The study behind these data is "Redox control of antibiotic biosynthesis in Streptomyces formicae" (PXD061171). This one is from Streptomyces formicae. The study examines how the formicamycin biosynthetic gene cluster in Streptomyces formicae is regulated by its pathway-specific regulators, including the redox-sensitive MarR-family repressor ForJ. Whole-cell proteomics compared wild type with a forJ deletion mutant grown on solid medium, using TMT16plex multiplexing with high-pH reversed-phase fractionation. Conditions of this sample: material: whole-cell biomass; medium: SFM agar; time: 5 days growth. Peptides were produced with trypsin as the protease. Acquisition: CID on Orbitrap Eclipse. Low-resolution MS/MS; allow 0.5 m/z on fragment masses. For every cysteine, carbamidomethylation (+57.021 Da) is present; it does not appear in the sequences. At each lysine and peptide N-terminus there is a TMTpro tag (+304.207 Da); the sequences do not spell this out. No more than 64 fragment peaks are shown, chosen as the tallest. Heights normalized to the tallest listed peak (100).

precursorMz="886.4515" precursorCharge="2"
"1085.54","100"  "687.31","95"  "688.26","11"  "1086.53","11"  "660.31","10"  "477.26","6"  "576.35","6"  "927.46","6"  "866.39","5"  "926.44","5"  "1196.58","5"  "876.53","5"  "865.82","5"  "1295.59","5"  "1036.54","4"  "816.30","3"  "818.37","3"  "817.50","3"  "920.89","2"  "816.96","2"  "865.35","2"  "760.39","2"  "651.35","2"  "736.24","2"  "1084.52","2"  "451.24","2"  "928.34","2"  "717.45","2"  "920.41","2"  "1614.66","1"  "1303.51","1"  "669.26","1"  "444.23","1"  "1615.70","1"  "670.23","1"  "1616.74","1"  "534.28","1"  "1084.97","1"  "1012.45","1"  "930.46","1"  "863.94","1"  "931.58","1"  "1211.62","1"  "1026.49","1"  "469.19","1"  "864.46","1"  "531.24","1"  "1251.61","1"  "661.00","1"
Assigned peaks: [(687.31, "y6+"), (1196.58, "y11+"), (1295.59, "y12+ +V"), (477.26, "b2+ +GD"), (576.35, "b3+ +V"), (760.39, "b5+ +PS"), (1085.54, "b8+ +PID"), (688.26, "y6+ isotope"), (1086.53, "b8+ isotope")]
Putative peptide: GDVPSPIDPPTGCR
Certainty: probable
Mods: only the fixed ones
Precursor mass error: -0.6 ppm
Explained intensity: 72%
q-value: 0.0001
Protein: Oligopeptide transport ATP-binding protein OppF (KY5_5633, A0A291QG36)